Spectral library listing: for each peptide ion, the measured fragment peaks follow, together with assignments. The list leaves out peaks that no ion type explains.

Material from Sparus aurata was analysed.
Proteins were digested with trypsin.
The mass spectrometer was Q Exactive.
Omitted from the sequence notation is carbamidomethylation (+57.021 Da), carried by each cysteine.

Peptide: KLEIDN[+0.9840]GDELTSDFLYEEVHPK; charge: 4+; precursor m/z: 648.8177
```
244.164, 530 "y(2)"
286.102, 159 "int(TSD-H2O)"
288.081, 179 "int(DN[+0.9840]G)"
304.112, 250 "int(TSD)"
350.133, 231 "int(SDF)"
371.226, 194 "b(3)"
381.223, 287 "y(3)"
451.228, 158 "y(7)²⁺"
484.312, 204 "b(4)"
599.338, 281 "b(5)"
609.332, 289 "y(5)"
732.849, 162 "y(12)²⁺"
738.374, 495 "y(6)"
886.409, 444 "b(8)"
901.436, 999 "y(7)"
1014.523, 293 "y(8)"
1015.443, 491 "b(9)"
1161.586, 196 "y(9)"
```
Probability: 95%

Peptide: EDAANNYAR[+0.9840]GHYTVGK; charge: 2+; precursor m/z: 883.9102
```
129.102, 352 "y(1)-H2O"
130.086, 166 "y(1)-NH3"
147.112, 213 "y(1)"
186.123, 167 "y(2)-H2O"
204.134, 789 "y(2)"
227.064, 112 "b(2)-H2O"
229.092, 115 "int(NN)"
245.076, 351 "b(2)"
298.102, 375 "b(3)-H2O"
303.201, 296 "y(3)"
316.113, 447 "b(3)"
358.150, 101 "int(GHY)"
369.139, 147 "b(4)-H2O"
387.149, 115 "b(4)"
392.157, 100 "int(NNY)"
404.249, 479 "y(4)"
459.197, 93 "int(GHYT)"
463.192, 115 "int(ANNY)"
567.311, 271 "y(5)"
597.227, 131 "b(6)-H2O"
598.206, 133 "b(6)-NH3"
704.370, 153 "y(6)"
743.377, 93 "y(7)-H2O"
753.362, 189 "y(14)-NH3²⁺"
760.283, 231 "b(7)-H2O"
761.392, 999 "y(7)"
875.398, 167 "p-NH3²⁺"
972.485, 197 "y(9)-NH3"
989.511, 253 "y(9)"
1135.544, 124 "y(10)-NH3"
1152.567, 101 "y(10)"
1363.635, 90 "y(12)-NH3"
1380.653, 111 "y(12)"
```
Probability: 90%